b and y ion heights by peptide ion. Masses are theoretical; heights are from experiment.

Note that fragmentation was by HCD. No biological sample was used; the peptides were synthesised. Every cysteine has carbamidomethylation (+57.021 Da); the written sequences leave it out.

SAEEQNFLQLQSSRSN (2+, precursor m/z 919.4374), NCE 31
159.076: 0.10 "b2"
288.119: 0.15 "b3"
376.194: 0.04 "y3"
417.162: 0.11 "b4"
463.226: 0.09 "y4"
545.220: 0.07 "b5"
550.258: 0.37 "y5"
659.263: 0.03 "b6"
678.317: 0.36 "y6"
791.401: 0.40 "y7"
806.332: 0.10 "b7"
919.459: 1.00 "y8"
1032.543: 0.40 "y9"
1047.474: 0.04 "b9"
1179.612: 0.23 "y10"
1293.655: 0.23 "y11"
1421.713: 0.08 "y12"

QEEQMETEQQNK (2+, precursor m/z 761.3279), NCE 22
147.113: 0.22 "y1"
258.108: 0.32 "b2"
261.156: 0.55 "y2"
387.151: 0.21 "b3"
389.214: 0.48 "y3"
515.210: 0.08 "b4"
517.273: 0.62 "y4"
568.256: 0.10 "y9(2+)"
632.777: 0.12 "y10(2+)"
646.315: 0.51 "y5"
747.363: 1.00 "y6"
876.406: 0.77 "y7"
1005.383: 0.08 "b8"
1007.446: 0.29 "y8"
1133.442: 0.06 "b9"
1135.505: 0.10 "y9"
1261.500: 0.08 "b10"
1264.547: 0.15 "y10"
1375.543: 0.06 "b11"

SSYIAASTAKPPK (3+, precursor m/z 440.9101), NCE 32
147.113: 0.12 "y1"
171.113: 0.02 "y3(2+)"
175.071: 0.24 "b2"
244.166: 0.16 "y2"
321.203: 0.03 "y6(2+)"
338.135: 0.06 "b3"
341.218: 1.00 "y3"
364.719: 0.19 "y7(2+)"
400.237: 0.15 "y8(2+)"
435.756: 0.25 "y9(2+)"
469.313: 0.09 "y4"
492.298: 0.13 "y10(2+)"
540.350: 0.13 "y5"
573.830: 0.04 "y11(2+)"
617.346: 0.02 "y12(2+)"
641.398: 0.17 "y6"
728.430: 0.37 "y7"
799.467: 0.28 "y8"
870.504: 0.45 "y9"
983.588: 0.02 "y10"

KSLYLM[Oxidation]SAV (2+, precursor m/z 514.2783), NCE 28
118.086: 0.76 "y1"
189.123: 0.31 "y2"
216.134: 0.02 "b2"
276.155: 0.07 "y3"
329.218: 0.17 "b3"
376.704: 0.70 "b6(2+)"
420.220: 0.28 "b7(2+)"
423.191: 0.15 "y4"
455.739: 0.05 "b8(2+)"
492.282: 0.32 "b4"
536.275: 0.10 "y5"
605.366: 0.69 "b5"
699.338: 0.02 "y6"
752.401: 0.46 "b6"
812.422: 0.03 "y7"
839.433: 1.00 "b7"
910.470: 0.81 "b8"

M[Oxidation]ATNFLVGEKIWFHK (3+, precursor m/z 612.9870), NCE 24
147.113: 0.11 "y1"
219.080: 0.56 "b2"
320.127: 0.06 "b3"
522.785: 0.22 "y8(2+)"
572.319: 0.22 "y9(2+)"
617.319: 0.11 "y4"
628.861: 0.17 "y10(2+)"
702.395: 0.17 "y11(2+)"
730.404: 0.11 "y5"
759.417: 0.33 "y12(2+)"
809.941: 1.00 "y13(2+)"
845.459: 0.33 "y14(2+)"
1044.562: 0.11 "y8"

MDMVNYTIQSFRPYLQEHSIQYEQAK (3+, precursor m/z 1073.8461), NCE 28
147.113: 0.07 "y1"
218.150: 0.10 "y2"
247.075: 0.62 "b2"
346.208: 0.10 "y3"
378.115: 0.83 "b3"
475.251: 0.10 "y4"
477.184: 0.17 "b4"
552.278: 0.14 "y9(2+)"
591.227: 0.10 "b5"
638.314: 0.10 "y5"
754.290: 0.10 "b6"
766.373: 0.10 "y6"
855.338: 0.03 "b7"
867.428: 0.10 "y14(2+)"
879.457: 0.10 "y7"
945.479: 0.17 "y15(2+)"
966.489: 0.17 "y8"
1019.013: 0.14 "y16(2+)"
1062.529: 0.45 "y17(2+)"
1103.548: 0.14 "y9"
1126.558: 0.55 "y18(2+)"
1171.041: 0.03 "b19(2+)"
1183.100: 0.34 "y19(2+)"
1232.591: 0.07 "y10"
1233.624: 0.90 "y20(2+)"
1315.156: 0.41 "y21(2+)"
1360.649: 0.03 "y11"
1372.177: 1.00 "y22(2+)"
1421.712: 0.21 "y23(2+)"
1437.665: 0.07 "b23(2+)"
1486.682: 0.07 "b12"
1487.232: 0.07 "y24(2+)"
1501.694: 0.03 "b24(2+)"
1537.213: 0.03 "b25(2+)"

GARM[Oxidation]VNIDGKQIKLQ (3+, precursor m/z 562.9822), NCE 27
129.066: 0.50 "b2"
147.076: 0.88 "y1"
260.160: 0.38 "y2"
323.160: 0.38 "b6(2+)"
379.703: 0.12 "b7(2+)"
388.255: 0.25 "y3"
407.761: 1.00 "y7(2+)"
501.340: 0.12 "y4"
531.271: 0.25 "b5"
593.803: 0.25 "b11(2+)"
629.398: 0.38 "y5"
645.314: 0.62 "b6"
650.346: 0.75 "b12(2+)"
714.393: 0.88 "b13(2+)"
758.398: 0.25 "b7"
770.935: 0.50 "b14(2+)"
814.515: 0.12 "y7"
873.425: 0.62 "b8"
929.541: 0.25 "y8"

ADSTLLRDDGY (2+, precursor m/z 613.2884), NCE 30
182.081: 0.26 "y1"
187.071: 0.45 "b2"
239.103: 0.18 "y2"
274.103: 0.14 "b3"
354.130: 0.02 "y3"
375.151: 0.05 "b4"
426.217: 0.06 "y7(2+)"
476.740: 0.03 "y8(2+)"
488.235: 0.06 "b5"
520.256: 0.02 "y9(2+)"
625.258: 0.46 "y5"
738.342: 1.00 "y6"
757.420: 0.06 "b7"
851.426: 0.72 "y7"
872.447: 0.03 "b8"
952.473: 0.31 "y8"
987.474: 0.09 "b9"
1039.505: 0.42 "y9"
1044.496: 0.14 "b10"
1154.532: 0.07 "y10"

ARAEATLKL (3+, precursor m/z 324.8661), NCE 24
132.102: 0.05 "y1"
187.144: 0.08 "y3(2+)"
214.616: 0.12 "b4(2+)"
228.146: 0.24 "b2"
237.668: 0.14 "y4(2+)"
250.135: 0.03 "b5(2+)"
260.197: 0.56 "y2"
273.186: 0.01 "y5(2+)"
299.183: 0.23 "b3"
300.659: 0.04 "b6(2+)"
373.281: 0.39 "y3"
421.248: 0.23 "b8(2+)"
428.225: 1.00 "b4"
451.277: 0.02 "y8(2+)"
474.329: 0.38 "y4"
499.262: 0.47 "b5"
545.366: 0.13 "y5"
600.310: 0.04 "b6"
713.394: 0.03 "b7"

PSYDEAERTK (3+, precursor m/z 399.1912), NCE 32
147.113: 0.14 "y1"
185.092: 0.21 "b2"
248.160: 0.05 "y2"
302.674: 0.07 "y5(2+)"
348.155: 0.05 "b3"
367.196: 0.04 "y6(2+)"
404.262: 0.27 "y3"
424.709: 0.11 "y7(2+)"
463.182: 0.36 "b4"
506.241: 0.14 "y8(2+)"
533.304: 0.46 "y4"
549.757: 0.14 "y9(2+)"
592.225: 0.05 "b5"
604.341: 0.66 "y5"
733.384: 0.48 "y6"
848.411: 1.00 "y7"
1011.474: 0.02 "y8"